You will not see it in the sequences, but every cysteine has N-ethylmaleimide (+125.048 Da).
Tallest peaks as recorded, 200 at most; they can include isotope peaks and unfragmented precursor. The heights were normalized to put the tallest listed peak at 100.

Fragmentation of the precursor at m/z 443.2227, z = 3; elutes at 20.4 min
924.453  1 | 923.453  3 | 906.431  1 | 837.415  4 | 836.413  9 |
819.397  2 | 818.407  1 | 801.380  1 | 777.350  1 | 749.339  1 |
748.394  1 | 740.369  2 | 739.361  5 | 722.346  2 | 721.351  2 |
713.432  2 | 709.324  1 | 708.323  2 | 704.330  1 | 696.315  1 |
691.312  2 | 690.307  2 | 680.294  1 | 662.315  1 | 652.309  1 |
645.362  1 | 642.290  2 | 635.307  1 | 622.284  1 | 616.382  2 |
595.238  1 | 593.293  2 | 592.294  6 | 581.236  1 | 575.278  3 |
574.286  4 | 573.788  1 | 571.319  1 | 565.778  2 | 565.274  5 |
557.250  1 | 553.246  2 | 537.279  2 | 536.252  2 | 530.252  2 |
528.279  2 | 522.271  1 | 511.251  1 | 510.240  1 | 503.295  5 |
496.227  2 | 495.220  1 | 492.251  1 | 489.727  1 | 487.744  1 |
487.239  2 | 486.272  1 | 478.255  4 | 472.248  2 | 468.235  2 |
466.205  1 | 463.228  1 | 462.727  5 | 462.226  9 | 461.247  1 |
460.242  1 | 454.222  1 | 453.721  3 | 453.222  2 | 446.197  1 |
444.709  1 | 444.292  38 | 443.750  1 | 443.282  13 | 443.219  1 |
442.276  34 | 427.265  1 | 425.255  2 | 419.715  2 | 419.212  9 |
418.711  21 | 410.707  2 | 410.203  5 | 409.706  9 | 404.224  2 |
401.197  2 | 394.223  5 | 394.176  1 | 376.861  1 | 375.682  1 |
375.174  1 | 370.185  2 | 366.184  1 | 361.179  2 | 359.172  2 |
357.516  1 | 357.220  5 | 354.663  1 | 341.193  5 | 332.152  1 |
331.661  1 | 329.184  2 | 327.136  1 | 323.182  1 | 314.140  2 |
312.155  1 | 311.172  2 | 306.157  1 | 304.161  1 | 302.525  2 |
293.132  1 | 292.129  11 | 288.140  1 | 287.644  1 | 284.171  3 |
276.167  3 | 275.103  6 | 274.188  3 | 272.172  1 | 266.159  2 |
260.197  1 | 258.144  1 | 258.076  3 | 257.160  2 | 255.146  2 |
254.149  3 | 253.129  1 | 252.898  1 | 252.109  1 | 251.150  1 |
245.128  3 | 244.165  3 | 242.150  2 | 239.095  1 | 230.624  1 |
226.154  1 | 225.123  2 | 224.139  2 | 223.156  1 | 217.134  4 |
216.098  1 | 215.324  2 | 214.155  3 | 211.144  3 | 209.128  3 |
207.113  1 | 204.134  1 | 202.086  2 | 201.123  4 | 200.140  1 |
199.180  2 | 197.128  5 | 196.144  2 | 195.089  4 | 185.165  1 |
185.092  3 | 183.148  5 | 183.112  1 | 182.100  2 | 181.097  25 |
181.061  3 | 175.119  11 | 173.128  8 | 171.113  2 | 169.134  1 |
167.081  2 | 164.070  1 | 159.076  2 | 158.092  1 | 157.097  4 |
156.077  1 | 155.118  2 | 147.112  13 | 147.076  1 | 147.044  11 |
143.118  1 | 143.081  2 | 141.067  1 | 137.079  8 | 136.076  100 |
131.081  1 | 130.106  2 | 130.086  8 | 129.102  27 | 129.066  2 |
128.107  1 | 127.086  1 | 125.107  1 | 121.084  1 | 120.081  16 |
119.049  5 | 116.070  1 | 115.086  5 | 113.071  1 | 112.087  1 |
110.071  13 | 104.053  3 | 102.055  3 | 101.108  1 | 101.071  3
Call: YQLSPFNHGHK (firm)
Mods: none | Matched intensity: 49% | Cleavages seen: 9 of 10 | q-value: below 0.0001 | Observed mass: 1326.646 Da
Peak identities: 136.076 (immonium Y); 129.102 (y1-H2O); 418.711 (y7++); 120.081 (immonium F); 147.112 (y1); 110.071 (immonium H); 292.129 (b2); 836.413 (y7); 462.226 (y8++); 419.212 (y7++ iso1); 137.079 (immonium Y iso1); 130.086 (y1-NH3); 173.128 (int(LS-CO)); 592.294 (y5); 275.103 (b2-NH3); 739.361 (y6); 341.193 (y3); 462.727 (y8++ iso1); 574.286 (y10-NH3++); 217.134 (int(PF-CO)); 157.097 (int(SP-CO)); 837.415 (y7 iso1); 195.089 (int(HG)); 478.255 (y4); 201.123 (int(LS)); 284.171 (y2); 185.092 (int(SP)); 923.453 (y8); 214.155 (int(QL-CO)); 245.128 (int(PF)); 101.071 (immonium Q); 690.307 (int(PFNHGH)); 740.369 (y6 iso1); 242.150 (int(QL)); 370.185 (y6++); 130.106 (y1-H2O iso1); 453.222 (y8-H2O++); 359.172 (int(PFN)); 266.159 (y2-H2O); 553.246 (int(PFNHG)); 167.081 (int(SP-H2O)); 496.227 (int(PFNH)); 419.715 (y7++ iso2); 691.312 (int(PFNHGH) iso1); 593.293 (y5 iso1); 121.084 (immonium F iso1); 323.182 (y3-H2O); 573.788 (y10-H2O++); 443.219 (p+++); 288.140 (y5-NH3++); 460.242 (y4-H2O); 924.453 (y8 iso1); 101.108 (immonium K); 252.109 (int(NH)); 463.228 (y8++ iso2); 183.112 (int(LS-H2O)); 293.132 (b2 iso1)

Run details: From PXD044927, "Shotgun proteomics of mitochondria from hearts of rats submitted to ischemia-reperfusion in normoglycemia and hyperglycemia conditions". Sample source (organism): Rattus norvegicus. Mitochondria isolated from perfused hearts; proteins briefly run into SDS-PAGE, single band excised, trypsin digested; label-free LC-MS/MS on Q Exactive HF. Sample details: material: cardiac mitochondria; treatment: ex vivo ischemia-reperfusion; medium: hyperglycemic Krebs-Henseleit buffer. The proteins underwent trypsin digestion. Measured on Q Exactive HF.